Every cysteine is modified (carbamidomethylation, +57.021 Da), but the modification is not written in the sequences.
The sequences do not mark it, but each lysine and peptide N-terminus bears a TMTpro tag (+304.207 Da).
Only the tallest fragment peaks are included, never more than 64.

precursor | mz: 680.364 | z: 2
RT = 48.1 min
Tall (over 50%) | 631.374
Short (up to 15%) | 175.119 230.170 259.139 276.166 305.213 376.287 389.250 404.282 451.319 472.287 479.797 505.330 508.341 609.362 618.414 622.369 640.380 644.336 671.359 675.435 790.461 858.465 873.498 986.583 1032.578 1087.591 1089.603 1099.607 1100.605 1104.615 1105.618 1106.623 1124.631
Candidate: VTLGDT(ph)LTR, 0.99
Mods: phosphorylation on T6
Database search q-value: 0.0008
Taxon: Homo sapiens
Measured neutral mass: 1358.713 Da
Order not shown by the fragments: none
Ion assignments: {"y1+": 175.119, "y2+": 276.166, "y3+": 389.250, "b1+": 404.282, "b2+": 505.330, "b3+": 618.414, "b4+": 675.435, "b5+": 790.461, "y2-NH3+": 259.139, "y4-H3PO4+": 472.287, "y6-H3PO4+": 644.336, "y8-H3PO4+": 858.465, "b6-H3PO4+": 873.498, "b7-H3PO4+": 986.583, "a1+": 376.287, "p-H3PO4++": 631.374, "p-H2O++": 671.359, "tag ion": 305.213}

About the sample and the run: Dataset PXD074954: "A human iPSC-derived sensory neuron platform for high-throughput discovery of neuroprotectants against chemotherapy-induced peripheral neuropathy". Biological source: Homo sapiens. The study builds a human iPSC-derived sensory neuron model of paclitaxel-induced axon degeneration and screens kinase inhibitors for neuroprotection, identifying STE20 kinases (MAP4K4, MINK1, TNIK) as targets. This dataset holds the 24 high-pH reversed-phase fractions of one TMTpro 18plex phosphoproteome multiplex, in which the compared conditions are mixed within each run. Sample conditions: run type: fraction series; extract: Fe-NTA phosphopeptide enrichment; fraction: 18. The sample was digested using trypsin. MS instrument: Orbitrap Ascend | fragmentation: HCD.